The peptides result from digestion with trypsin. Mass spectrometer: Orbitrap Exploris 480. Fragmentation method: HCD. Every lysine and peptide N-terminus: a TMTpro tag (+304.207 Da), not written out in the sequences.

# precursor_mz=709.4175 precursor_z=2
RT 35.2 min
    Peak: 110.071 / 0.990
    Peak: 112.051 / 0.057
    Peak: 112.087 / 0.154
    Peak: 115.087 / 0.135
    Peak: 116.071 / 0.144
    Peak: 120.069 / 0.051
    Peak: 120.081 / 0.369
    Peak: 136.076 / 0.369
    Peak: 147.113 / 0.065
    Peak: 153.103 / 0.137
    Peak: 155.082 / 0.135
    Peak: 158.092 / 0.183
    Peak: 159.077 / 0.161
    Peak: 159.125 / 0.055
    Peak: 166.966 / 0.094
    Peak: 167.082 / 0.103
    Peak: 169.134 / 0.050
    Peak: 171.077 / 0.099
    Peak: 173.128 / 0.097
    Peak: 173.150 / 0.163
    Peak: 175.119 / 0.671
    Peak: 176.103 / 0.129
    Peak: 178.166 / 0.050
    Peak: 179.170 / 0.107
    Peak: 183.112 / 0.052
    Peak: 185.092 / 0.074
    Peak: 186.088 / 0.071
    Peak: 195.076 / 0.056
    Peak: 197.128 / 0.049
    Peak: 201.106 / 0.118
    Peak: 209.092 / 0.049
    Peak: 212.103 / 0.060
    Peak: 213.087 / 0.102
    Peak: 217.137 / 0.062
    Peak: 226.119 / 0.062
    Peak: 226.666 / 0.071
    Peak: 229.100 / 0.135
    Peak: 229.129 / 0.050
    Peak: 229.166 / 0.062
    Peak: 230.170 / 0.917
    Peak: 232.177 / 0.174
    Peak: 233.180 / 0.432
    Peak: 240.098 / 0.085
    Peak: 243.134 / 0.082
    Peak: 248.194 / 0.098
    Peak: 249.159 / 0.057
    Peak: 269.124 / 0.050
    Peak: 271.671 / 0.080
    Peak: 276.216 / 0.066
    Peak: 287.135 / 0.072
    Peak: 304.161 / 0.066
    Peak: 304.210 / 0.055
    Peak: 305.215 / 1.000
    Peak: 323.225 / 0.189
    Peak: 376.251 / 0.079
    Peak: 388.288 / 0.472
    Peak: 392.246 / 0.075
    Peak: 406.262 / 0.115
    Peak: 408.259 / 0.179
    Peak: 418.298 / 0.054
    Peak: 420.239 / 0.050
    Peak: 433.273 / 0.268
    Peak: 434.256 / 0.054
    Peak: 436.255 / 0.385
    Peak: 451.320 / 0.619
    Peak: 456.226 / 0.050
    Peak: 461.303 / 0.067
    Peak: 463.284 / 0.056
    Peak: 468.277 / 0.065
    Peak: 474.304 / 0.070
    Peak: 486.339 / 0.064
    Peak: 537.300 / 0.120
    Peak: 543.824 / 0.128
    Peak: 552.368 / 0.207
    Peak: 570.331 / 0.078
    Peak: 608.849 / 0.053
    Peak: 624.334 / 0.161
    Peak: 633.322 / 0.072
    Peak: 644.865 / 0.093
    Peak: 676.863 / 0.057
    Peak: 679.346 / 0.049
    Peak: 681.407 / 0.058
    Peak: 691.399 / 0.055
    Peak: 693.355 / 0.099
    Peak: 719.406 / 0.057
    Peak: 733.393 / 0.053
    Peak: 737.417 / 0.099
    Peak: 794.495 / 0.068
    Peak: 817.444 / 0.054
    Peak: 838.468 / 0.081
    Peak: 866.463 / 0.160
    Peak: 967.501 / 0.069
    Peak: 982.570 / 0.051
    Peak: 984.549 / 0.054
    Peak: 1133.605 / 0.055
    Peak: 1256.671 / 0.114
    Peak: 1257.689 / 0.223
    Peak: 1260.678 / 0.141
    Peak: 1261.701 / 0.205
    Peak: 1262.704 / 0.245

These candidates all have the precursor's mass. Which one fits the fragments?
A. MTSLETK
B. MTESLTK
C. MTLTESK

A, i.e. MTSLETK. Looking at matched b and y ions, we get 11 for A, 7 for B and 5 for C.

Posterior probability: 0.99
Peak identities: 451.320 [y1] | 552.368 [y2] | 681.407 [y3] | 794.495 [y4] | 982.570 [y6] | 436.255 [b1] | 537.300 [b2] | 624.334 [b3] | 737.417 [b4] | 866.463 [b5] | 967.501 [b6] | 719.406 [b4-H2O] | 408.259 [a1] | 838.468 [a5] | 305.215 [whole tag]